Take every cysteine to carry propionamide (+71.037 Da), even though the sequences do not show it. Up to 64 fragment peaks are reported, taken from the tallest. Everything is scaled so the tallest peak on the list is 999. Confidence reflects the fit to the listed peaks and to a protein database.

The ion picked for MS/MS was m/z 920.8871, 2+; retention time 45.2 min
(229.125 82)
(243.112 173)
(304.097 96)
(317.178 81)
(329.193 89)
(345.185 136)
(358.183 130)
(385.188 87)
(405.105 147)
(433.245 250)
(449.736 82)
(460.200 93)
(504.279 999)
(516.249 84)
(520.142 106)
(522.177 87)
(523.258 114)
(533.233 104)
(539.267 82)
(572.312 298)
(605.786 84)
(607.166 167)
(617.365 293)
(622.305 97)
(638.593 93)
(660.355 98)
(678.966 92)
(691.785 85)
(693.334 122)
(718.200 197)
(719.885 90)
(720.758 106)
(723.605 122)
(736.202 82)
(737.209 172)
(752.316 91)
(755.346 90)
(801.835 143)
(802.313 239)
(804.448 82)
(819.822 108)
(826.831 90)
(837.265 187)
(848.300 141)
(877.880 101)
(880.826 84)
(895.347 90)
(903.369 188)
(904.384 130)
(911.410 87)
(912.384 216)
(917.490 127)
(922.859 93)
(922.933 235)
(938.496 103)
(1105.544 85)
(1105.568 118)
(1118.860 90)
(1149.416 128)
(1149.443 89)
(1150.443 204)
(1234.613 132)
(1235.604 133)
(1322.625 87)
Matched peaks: {"b3": 405.105, "y4": 433.245, "y5": 504.279, "b4": 520.142, "b5": 607.166, "y6": 617.365, "b6-H2O": 718.200, "b6": 736.202, "b7": 837.265, "p-NH3 2+": 912.384, "y8": 917.490, "y10": 1105.568, "y11": 1234.613}
Potential peptides:
1. CDDDSETSNWIAANTK (99%)
Molecular formula: C74H113N21O32S | Share of listed intensity explained: 34% | Bonds covered: 9 of 15 | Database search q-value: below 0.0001 | Protein: E3 ubiquitin-protein ligase ARIH1 (ARIH1, Q9Y4X5)

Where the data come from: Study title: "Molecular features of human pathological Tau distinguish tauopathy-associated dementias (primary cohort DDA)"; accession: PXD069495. The sample analysed here came from Homo sapiens. Sample conditions: material: cerebral cortex; clinical group: Alzheimer disease; extract: sarkosyl-insoluble fraction. The protease used was trypsin. What were the spectra measured on? timsTOF Pro.